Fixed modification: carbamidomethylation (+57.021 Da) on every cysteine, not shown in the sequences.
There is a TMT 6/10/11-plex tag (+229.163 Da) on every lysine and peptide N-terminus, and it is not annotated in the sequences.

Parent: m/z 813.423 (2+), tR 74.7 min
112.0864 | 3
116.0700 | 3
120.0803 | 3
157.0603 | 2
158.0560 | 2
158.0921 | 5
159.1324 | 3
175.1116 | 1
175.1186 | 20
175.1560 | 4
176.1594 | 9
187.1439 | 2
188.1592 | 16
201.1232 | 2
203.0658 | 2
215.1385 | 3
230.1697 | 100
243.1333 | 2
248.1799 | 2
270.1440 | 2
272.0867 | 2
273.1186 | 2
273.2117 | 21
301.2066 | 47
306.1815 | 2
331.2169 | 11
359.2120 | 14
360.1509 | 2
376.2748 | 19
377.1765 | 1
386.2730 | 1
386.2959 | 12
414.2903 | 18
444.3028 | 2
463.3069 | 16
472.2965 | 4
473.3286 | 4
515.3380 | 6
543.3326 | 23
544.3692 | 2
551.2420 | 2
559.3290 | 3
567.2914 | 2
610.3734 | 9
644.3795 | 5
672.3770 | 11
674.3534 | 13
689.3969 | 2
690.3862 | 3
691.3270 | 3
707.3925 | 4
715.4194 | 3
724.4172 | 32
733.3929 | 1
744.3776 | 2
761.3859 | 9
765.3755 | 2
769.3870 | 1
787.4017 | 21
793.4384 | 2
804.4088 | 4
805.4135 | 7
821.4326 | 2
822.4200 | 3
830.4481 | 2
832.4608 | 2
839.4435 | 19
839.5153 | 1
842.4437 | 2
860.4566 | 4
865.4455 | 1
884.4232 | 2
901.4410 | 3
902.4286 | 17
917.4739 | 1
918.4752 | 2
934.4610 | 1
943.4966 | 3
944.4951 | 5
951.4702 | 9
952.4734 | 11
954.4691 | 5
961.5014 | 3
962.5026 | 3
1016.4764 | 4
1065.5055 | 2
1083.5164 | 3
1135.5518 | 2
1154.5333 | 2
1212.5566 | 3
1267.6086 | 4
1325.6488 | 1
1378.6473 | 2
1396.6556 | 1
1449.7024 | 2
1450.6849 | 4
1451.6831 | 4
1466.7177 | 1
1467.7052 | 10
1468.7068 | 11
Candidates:
#1 AIEEN(+0.98)N(+0.98)NFSK (0.65)
#2 ALEEN(+0.98)N(+0.98)NFSK (0.35)
Neutral mass: 1624.831 Da
Annotated peaks for the first candidate:
376.27,y1
463.31,y2
610.37,y3
724.42,y4
839.44,y5
954.47,y6
1083.52,y7
1212.56,y8
1325.65,y9
301.21,b1
414.29,b2
543.33,b3
672.38,b4
787.40,b5
902.43,b6
1016.48,b7
707.39,y4-NH3
821.43,y5-H2O
822.42,y5-NH3
1065.51,y7-H2O
769.39,b5-H2O
884.42,b6-H2O
273.21,a1
386.30,a2
515.34,a3
644.38,a4
215.14,int IE-CO
243.13,int IE
120.08,immonium F
230.17,cleaved tag

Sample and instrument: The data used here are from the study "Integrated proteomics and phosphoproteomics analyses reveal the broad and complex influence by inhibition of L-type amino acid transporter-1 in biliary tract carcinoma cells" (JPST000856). The sample was obtained from Homo sapiens. The sample was digested using trypsin. MS used: Q Exactive.